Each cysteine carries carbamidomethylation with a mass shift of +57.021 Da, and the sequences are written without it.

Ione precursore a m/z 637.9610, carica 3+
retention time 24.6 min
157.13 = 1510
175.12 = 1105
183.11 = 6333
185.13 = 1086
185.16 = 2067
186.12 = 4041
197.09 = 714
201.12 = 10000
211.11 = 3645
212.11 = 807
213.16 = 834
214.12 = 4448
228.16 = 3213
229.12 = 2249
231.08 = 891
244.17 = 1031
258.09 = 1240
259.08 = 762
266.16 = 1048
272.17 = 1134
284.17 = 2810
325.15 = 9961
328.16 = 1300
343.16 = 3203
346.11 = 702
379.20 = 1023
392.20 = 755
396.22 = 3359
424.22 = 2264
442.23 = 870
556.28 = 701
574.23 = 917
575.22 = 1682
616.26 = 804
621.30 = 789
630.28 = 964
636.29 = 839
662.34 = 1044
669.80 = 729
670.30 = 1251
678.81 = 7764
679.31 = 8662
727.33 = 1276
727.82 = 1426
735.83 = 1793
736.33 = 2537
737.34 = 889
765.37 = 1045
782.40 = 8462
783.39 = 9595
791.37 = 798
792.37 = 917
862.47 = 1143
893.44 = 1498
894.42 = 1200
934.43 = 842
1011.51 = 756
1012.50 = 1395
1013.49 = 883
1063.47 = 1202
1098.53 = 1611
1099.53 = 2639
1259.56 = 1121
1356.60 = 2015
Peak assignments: y2 +HK (284.17); y6 (783.39); y6++ (392.20); y8 +TQ (1012.50); y9 +S (1099.53); y10 +C (1259.56); y10++ (630.28); y11 +P (1356.60); y11++ (678.81); y12++ +N (735.83); b2 +EV (229.12); b3 +N (343.16); b4 +V (442.23); b5 +N (556.28); y2-H2O (266.16); y7-NH3 (894.42); y11-H2O++ (669.80); y11-NH3++ (670.30); y12-NH3++ (727.33); b2-H2O (211.11); b3-H2O (325.15); b4-H2O (424.22); b6-NH3 (636.29); a2 (201.12); internal-VN-CO (186.12); internal-VN (214.12); internal-NVN (328.16); internal-PCSTQ (574.23); y11++ 13C (679.31); y12++ 13C (736.33)
Proposed peptide: EVNVNPCSTQPCQ(deam)LHK, probability 85%; EVNVNPCSTQ(deam)PCQLHK, probability 10%
Too few site-determining ions to place the modification firmly.
Modifications: deamidation on Q13
Chemical formula: C78H126N24O28S2
Precursor error: -0.2 ppm
Explained intensity: 63%
Backbone bonds with an ion: 9 of 15
Measured neutral mass: 1910.861 Da

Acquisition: Sample organism: Equus caballus. Ejaculates separated into seminal plasma and sperm pellet; proteins digested and analysed by Vanquish nanoLC with Orbitrap Exploris 240 in DDA mode; Sequest HT search against horse UniProt proteome, 1% FDR. Recorded for this sample: material: seminal plasma. The proteins underwent trypsin digestion. These are HCD spectra.